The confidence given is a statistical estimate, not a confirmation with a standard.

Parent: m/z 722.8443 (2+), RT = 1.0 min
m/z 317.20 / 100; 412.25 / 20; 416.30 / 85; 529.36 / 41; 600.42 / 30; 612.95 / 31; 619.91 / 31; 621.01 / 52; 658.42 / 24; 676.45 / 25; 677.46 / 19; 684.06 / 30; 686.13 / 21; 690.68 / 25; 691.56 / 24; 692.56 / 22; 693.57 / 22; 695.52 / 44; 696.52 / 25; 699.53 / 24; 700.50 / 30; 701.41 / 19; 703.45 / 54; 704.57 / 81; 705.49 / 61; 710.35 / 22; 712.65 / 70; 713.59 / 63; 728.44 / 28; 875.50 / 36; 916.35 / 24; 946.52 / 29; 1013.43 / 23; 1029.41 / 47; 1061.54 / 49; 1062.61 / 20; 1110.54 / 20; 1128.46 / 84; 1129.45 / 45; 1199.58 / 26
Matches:
  GFYDAM(+31.99)QALVAAR - good, 90%
Mods: dioxidation on M6
Molecular formula: C63H97N17O20S
Precursor mass error: -5.3 ppm
Bond coverage: 7 of 12
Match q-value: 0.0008
Assignments: {"317.20": "y3", "416.30": "y4", "529.36": "y5", "600.42": "y6", "728.44": "y7", "621.01": "y11²⁺", "916.35": "b8", "1029.41": "b9", "1128.46": "b10", "1199.58": "b11", "1110.54": "b10-H2O", "1129.45": "b10 13C"}

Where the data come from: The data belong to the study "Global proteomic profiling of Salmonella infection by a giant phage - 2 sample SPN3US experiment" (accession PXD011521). Digestion protease: trypsin. Instrument for these spectra: LTQ Orbitrap Velos. Fragment m/z values are accurate only to about 0.5.